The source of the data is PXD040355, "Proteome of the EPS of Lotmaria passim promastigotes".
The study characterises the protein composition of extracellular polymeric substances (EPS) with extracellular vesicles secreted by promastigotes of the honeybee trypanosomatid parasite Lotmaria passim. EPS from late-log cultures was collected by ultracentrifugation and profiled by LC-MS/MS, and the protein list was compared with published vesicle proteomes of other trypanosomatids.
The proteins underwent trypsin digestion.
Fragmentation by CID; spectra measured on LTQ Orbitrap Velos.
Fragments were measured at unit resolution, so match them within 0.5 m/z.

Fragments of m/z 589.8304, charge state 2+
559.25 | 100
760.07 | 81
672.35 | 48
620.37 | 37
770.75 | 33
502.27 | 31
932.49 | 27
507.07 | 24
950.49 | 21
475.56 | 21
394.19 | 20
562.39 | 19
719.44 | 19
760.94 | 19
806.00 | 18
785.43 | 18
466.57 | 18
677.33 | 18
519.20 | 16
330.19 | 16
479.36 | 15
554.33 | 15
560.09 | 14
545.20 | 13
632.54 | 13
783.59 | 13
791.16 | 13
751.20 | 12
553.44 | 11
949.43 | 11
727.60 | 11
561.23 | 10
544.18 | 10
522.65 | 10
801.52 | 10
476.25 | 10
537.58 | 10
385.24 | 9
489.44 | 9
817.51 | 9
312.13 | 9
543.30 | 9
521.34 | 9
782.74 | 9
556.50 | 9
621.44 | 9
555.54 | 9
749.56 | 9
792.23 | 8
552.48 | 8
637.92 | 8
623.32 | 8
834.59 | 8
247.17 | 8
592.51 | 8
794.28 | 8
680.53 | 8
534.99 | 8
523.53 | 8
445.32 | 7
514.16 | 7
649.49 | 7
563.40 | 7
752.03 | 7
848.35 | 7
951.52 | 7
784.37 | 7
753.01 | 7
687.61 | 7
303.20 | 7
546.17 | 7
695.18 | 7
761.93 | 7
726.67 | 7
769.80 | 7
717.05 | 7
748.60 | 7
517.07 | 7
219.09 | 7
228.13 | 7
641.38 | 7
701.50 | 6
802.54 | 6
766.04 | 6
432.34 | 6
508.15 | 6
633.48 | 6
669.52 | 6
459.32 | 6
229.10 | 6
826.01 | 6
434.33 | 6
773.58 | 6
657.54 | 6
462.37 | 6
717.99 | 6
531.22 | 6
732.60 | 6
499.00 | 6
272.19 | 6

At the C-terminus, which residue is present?
Lysine, symbol K.

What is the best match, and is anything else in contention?
VFFILGGPGSGK, 99%

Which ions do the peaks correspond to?
445.32 y5; 502.27 y6 +G; 559.25 y7 +G; 672.35 y8 +L; 785.43 y9 +I; 932.49 y10 +F; 247.17 b2 +VF; 394.19 b3 +F; 620.37 b5 +IL; 677.33 b6 +G; 330.19 y4-H2O; 219.09 a2; 479.36 a4; 560.09 y7 isotope; 621.44 b5 isotope

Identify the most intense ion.
At m/z 559.25: y7, corresponding to the last 7 residues (GGPGSGK), charge 1+.

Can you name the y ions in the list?
y5, y6, y7, y8, y9 and y10.

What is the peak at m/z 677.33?
The peak at m/z 677.33 is b6: the first 6 residues (VFFILG), charge 1+.